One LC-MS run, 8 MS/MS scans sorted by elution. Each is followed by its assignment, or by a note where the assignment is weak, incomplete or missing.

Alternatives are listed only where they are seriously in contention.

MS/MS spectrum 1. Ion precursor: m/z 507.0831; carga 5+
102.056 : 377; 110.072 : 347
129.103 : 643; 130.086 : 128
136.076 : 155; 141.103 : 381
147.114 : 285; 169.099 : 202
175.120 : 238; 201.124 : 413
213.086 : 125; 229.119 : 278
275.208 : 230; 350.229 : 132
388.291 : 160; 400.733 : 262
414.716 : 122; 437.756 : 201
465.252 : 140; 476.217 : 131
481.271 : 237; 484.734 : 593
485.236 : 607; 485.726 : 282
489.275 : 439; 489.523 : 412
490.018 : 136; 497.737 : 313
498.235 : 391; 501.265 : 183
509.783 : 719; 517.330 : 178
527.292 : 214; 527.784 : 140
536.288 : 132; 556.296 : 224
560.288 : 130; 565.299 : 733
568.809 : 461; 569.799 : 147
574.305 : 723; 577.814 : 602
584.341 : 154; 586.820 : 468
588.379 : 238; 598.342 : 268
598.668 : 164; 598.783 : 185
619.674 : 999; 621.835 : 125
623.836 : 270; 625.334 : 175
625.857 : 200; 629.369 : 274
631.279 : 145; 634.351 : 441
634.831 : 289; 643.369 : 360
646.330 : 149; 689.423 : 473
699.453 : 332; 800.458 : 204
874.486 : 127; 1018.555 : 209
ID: QVRVTKEETTIVEGSGQTAEIKK
Reliability: 99%
Modified residues: none; Source protein: Chaperonin GroEL (groEL, A0A8S0XW11)
Fragment matches:
| m/z | ion |
|---|---|
| 102.056 | E immonium |
| 129.103 | y_1-18 |
| 130.086 | y_1-17 |
| 147.114 | y_1 |
| 201.124 | int(VT) |
| 229.119 | int(VE) |
| 275.208 | y_2 |
| 388.291 | y_3 |
| 400.733 | y_7-17^2 |
| 437.756 | y_8^2 |
| 481.271 | y_9^2 |
| 501.265 | y_10-17^2 |
| 509.783 | y_10^2 |
| 517.330 | y_4 |
| 527.292 | b_9-18^2 |
| 527.784 | b_9-17^2 |
| 536.288 | b_9^2 |
| 565.299 | y_11-18^2 |
| 574.305 | y_11^2 |
| 577.814 | b_10-18^2 |
| 584.341 | b_5 |
| 586.820 | b_10^2 |
| 588.379 | y_5 |
| 623.836 | y_12^2 |
| 634.351 | b_11-18^2 |
| 643.369 | b_11^2 |
| 689.423 | y_6 |
| 800.458 | y_7-17 |
| 874.486 | y_8 |
| 1018.555 | y_10 |

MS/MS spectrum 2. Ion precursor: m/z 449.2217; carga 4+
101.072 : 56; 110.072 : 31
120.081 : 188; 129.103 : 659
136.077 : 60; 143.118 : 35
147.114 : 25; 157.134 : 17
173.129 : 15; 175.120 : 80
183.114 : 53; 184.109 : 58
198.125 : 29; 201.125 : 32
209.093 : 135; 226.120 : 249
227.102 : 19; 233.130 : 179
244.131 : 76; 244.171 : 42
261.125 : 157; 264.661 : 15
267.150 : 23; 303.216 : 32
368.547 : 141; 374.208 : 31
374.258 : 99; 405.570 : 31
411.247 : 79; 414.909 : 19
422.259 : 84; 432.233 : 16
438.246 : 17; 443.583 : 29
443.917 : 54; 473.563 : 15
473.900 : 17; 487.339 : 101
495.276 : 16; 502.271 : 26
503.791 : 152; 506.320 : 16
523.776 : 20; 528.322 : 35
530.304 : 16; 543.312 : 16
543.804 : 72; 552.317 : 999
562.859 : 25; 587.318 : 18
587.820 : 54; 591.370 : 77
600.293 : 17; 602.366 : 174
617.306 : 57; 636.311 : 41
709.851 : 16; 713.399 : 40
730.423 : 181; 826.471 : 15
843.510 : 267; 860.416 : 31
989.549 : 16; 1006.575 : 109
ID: EVFFTDDM(ox)KHPGVQK
Reliability: 90%
Modified residues: oxidation on M8; Source protein: Sulfate adenylyltransferase (sat, A0A8S0WL52)
Fragment matches:
| m/z | ion |
|---|---|
| 101.072 | Q immonium |
| 110.072 | H immonium |
| 120.081 | F immonium |
| 129.103 | y_1-18 |
| 147.114 | y_1 |
| 201.125 | a_2 |
| 264.661 | y_5^2 |
| 473.563 | y_12^3 |
| 473.900 | y_12^3+i |
| 528.322 | y_5 |
| 636.311 | y_11^2 |
| 709.851 | y_12^2 |
Likely co-fragmented peptide: DKPYLQDLAKR (3+), giving y_1 175.120, b_2 244.131, y_2 303.216, y_4 487.339, y_5 602.366, y_6 730.423, y_7 843.510, b_7 860.416, y_8 1006.575

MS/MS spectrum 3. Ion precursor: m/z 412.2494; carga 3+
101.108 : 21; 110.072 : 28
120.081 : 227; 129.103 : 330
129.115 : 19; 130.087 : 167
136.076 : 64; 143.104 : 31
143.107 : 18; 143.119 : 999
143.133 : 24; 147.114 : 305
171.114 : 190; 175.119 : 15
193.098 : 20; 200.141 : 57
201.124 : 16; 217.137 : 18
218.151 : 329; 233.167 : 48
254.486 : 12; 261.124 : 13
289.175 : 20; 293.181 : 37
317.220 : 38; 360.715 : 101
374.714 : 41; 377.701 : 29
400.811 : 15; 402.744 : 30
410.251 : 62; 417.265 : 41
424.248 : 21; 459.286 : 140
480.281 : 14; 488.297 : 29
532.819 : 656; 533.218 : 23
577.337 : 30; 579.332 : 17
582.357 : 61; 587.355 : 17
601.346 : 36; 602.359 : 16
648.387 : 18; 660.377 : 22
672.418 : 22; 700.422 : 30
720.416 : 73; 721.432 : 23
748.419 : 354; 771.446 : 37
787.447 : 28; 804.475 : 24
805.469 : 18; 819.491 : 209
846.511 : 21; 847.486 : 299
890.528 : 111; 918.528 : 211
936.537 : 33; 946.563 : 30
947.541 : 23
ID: AVFIRAPYVAK
Reliability: 99%
Modified residues: none; Source protein: Pyridoxal 5'-phosphate synthase subunit PdxT (pdxT, A0A8S0XUY0)
Fragment matches:
| m/z | ion |
|---|---|
| 101.108 | K immonium |
| 120.081 | F immonium |
| 129.103 | y_1-18 |
| 129.115 | R immonium |
| 130.087 | y_1-17 |
| 136.076 | Y immonium |
| 143.119 | a_2 |
| 147.114 | y_1 |
| 171.114 | b_2 |
| 200.141 | y_2-18 |
| 201.124 | y_2-17 |
| 218.151 | y_2 |
| 261.124 | int(PY) |
| 289.175 | y_5^2 |
| 317.220 | y_3 |
| 402.744 | y_7^2 |
| 417.265 | int(FIR) |
| 459.286 | y_8^2 |
| 480.281 | y_4 |
| 488.297 | int(FIRA) |
| 532.819 | y_9^2 |
| 577.337 | y_5 |
| 582.357 | y_10^2 |
| 648.387 | y_6 |
| 787.447 | y_7-17 |
| 804.475 | y_7 |
| 890.528 | a_8 |
| 918.528 | b_8 |

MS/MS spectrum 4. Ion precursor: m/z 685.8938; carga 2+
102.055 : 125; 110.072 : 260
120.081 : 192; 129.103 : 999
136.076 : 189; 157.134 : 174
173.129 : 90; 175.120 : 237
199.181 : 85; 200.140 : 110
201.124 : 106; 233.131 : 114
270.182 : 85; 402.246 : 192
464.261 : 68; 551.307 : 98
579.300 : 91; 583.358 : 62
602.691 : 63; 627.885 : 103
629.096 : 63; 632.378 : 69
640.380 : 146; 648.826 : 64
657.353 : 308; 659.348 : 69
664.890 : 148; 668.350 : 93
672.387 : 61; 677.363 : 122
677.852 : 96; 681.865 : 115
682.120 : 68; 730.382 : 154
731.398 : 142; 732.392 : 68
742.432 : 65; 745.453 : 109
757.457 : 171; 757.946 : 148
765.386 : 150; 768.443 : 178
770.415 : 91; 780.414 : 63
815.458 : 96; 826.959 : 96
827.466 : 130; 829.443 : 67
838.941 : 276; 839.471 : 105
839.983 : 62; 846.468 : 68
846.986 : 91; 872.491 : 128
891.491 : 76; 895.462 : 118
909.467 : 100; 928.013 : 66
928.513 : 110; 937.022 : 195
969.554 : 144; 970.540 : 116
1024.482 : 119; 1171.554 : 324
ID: GLRVVDTLDGLGR
Reliability: 90%
Modified residues: none; Source protein: 4-hydroxy-3-methylbut-2-enyl diphosphate reductase (ispH, A0A8S0WGN4)
Fragment matches:
| m/z | ion |
|---|---|
| 175.120 | y_1 |
| 402.246 | y_4 |
| 640.380 | b_6 |
| 731.398 | y_7 |
| 969.554 | b_9 |

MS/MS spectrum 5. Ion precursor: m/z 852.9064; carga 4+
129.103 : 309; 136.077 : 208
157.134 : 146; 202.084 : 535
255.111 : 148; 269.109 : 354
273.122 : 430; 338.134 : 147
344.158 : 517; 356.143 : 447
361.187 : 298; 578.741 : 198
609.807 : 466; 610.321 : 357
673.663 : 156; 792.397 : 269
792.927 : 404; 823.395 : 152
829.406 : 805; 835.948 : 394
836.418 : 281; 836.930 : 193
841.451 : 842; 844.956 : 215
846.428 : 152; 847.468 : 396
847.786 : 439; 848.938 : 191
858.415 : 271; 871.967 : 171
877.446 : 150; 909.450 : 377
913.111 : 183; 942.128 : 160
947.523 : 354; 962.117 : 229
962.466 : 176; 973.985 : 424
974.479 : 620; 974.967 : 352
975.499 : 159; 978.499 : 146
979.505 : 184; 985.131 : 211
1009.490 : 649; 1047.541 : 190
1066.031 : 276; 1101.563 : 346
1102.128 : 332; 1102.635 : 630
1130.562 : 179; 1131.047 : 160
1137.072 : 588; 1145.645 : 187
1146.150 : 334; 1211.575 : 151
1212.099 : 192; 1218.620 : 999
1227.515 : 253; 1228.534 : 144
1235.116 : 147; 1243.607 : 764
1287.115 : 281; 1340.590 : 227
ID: NSAALESYSPEELAEM(ox)SPQDAERLGIKDGER
Reliability: 90%
Modified residues: oxidation on M16; Source protein: Formate dehydrogenase (DEACI_0613, A0A8S0WMR2)
Fragment matches:
| m/z | ion |
|---|---|
| 136.077 | Y immonium |
| 202.084 | b_2 |
| 255.111 | b_3-18 |
| 273.122 | b_3 |
| 338.134 | int(SYS) |
| 344.158 | b_4 |
| 361.187 | y_3 |
| 829.406 | y_22^3 |
| 858.415 | y_23^3 |
| 877.446 | y_16-64^2 |
| 909.450 | y_16^2 |
| 973.985 | y_17^2 |
| 974.479 | y_17^2+i |
| 1009.490 | y_18^2 |
| 1066.031 | y_19^2 |
| 1130.562 | y_20^2 |
| 1243.607 | y_22^2 |
| 1287.115 | y_23^2 |

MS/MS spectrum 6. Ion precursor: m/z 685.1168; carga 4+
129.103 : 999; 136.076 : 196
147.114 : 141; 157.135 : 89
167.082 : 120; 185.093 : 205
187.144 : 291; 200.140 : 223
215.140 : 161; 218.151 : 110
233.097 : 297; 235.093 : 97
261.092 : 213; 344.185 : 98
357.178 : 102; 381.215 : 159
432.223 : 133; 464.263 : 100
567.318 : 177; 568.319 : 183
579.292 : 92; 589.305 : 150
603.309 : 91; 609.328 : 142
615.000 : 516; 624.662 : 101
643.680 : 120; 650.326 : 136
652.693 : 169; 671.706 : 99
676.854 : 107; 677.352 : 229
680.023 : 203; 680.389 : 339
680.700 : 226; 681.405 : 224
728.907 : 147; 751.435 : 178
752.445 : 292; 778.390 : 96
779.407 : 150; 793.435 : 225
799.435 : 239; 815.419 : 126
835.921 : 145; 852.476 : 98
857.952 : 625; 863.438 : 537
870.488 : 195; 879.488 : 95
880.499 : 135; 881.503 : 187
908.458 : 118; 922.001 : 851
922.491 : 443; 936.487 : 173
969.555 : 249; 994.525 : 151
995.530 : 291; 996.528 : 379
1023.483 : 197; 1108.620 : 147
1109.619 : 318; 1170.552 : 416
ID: EIARPFVGVVNSYTELVPGHM(ox)HLR
Reliability: 60%
Fragment matches:
| m/z | ion |
|---|---|
| 136.076 | Y immonium |
| 215.140 | a_2 |
| 432.223 | y_7^2 |
| 567.318 | b_5 |
| 778.390 | y_13^2 |
| 799.435 | y_7-64 |
| 852.476 | b_8-18 |
| 863.438 | y_7 |
| 870.488 | b_8 |
| 969.555 | b_9 |
Likely co-fragmented peptide: AKFDETVDAAFR (2+), giving b_2 200.140, y_4 464.263, y_5 579.292, y_7 779.407, y_9 1023.483, y_10 1170.552

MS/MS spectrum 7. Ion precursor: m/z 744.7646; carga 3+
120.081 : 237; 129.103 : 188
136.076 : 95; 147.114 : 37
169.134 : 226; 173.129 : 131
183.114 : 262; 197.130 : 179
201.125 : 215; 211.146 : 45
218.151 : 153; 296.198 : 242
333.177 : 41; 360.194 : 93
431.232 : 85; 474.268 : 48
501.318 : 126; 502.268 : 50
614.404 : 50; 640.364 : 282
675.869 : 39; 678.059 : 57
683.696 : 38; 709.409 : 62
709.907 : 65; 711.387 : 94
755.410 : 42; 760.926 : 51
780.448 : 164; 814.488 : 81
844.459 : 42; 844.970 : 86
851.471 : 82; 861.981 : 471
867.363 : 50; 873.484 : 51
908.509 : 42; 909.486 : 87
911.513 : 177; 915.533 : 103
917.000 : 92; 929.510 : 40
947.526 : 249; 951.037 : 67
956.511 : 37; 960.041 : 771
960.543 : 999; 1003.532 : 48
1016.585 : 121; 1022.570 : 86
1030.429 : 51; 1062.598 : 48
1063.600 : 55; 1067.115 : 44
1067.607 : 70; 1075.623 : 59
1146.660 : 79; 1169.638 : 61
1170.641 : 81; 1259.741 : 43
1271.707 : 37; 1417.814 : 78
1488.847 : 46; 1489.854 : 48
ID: VTLPVYAAGTLAKPFKELDAK
Reliability: 99%
Modified residues: none; Source protein: Molybdate/tungstate-binding protein WtpA (DEACI_1418, A0A8S0X4U6)
Fragment matches:
| m/z | ion |
|---|---|
| 120.081 | F immonium |
| 129.103 | y_1-18 |
| 136.076 | Y immonium |
| 147.114 | y_1 |
| 169.134 | int(PV-28) |
| 173.129 | a_2 |
| 183.114 | b_2-18 |
| 197.130 | int(PV) |
| 201.125 | b_2 |
| 211.146 | int(LP) |
| 218.151 | y_2 |
| 296.198 | b_3-18 |
| 333.177 | y_3 |
| 360.194 | int(PVY) |
| 431.232 | int(PVYA) |
| 474.268 | y_8^2 |
| 502.268 | int(PFKE) |
| 640.364 | y_18^3 |
| 678.059 | y_19^3 |
| 709.409 | y_13^2 |
| 709.907 | y_13^2+i |
| 780.448 | y_15^2 |
| 861.981 | y_16^2 |
| 911.513 | y_17^2 |
| 929.510 | y_8-18 |
| 947.526 | y_8 |
| 951.037 | y_18-18^2 |
| 960.041 | y_18^2 |
| 960.543 | y_18^2+i |
| 1016.585 | y_19^2 |
| 1067.115 | y_20^2 |
| 1075.623 | y_9 |
| 1146.660 | y_10 |
| 1259.741 | y_11 |
| 1417.814 | y_13 |
| 1488.847 | y_14 |
| 1489.854 | y_14+i |
Likely co-fragmented peptide: IGALARPDDIFFTAELPKTR (3+), giving y_4 501.318, y_5 614.404, y_7 814.488, b_9 909.486, y_8 915.533, b_10 1022.570, y_9 1062.598, b_11 1169.638

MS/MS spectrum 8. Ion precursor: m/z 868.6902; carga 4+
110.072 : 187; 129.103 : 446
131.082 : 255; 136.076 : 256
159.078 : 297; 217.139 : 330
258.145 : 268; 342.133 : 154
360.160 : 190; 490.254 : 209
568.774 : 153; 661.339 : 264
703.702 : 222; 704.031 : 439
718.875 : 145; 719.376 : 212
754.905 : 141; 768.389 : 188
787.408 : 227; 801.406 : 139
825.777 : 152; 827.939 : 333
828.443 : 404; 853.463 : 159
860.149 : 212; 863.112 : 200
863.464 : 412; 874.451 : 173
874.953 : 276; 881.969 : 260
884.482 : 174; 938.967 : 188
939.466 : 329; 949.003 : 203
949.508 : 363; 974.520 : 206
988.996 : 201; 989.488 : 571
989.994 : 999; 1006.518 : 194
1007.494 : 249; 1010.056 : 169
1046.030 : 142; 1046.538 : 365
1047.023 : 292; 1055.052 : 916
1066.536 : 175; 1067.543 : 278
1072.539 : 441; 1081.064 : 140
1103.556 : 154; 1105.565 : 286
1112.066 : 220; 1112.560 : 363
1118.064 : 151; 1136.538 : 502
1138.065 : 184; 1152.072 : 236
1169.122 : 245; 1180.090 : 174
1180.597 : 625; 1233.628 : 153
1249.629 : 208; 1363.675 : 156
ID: SAVANAEHNLELNPDELFVTRIYVDQGPTMK
Reliability: 90%
Modified residues: none; Source protein: Large ribosomal subunit protein uL22 (rplV, A0A8S0XAN2)
Fragment matches:
| m/z | ion |
|---|---|
| 110.072 | H immonium |
| 129.103 | y_1-18 |
| 131.082 | a_2 |
| 136.076 | Y immonium |
| 159.078 | b_2 |
| 258.145 | b_3 |
| 342.133 | int(PDE) |
| 568.774 | b_11^2 |
| 661.339 | y_6 |
| 703.702 | y_18^3 |
| 704.031 | y_18^3+i |
| 827.939 | y_14^2 |
| 828.443 | y_14^2+i |
| 884.482 | y_15^2 |
| 949.003 | y_16^2 |
| 949.508 | y_16^2+i |
| 989.488 | b_10-18 |
| 1006.518 | y_17^2 |
| 1007.494 | b_10 |
| 1046.030 | y_18-18^2 |
| 1046.538 | y_18-17^2 |
| 1055.052 | y_18^2 |
| 1103.556 | y_19-17^2 |
| 1112.066 | y_19^2 |
| 1112.560 | y_19^2+i |
| 1136.538 | b_11 |
| 1152.072 | b_21-18^2 |
| 1249.629 | b_12 |
| 1363.675 | b_13 |

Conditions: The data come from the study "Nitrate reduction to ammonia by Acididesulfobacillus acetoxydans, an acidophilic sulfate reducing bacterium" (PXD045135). Organism of origin: Acididesulfobacillus acetoxydans. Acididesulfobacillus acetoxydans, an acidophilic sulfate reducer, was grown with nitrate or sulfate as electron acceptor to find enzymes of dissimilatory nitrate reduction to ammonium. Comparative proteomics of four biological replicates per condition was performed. Experimental condition: strain: DSM 29876; material: cells; medium: anoxic basal medium with glycerol and yeast extract; time: mid-exponential phase; treatment: sulfate as electron acceptor (20 mM sulfate). Proteins were proteolysed with trypsin. Instrument = Orbitrap Exploris 480; fragmentation = HCD.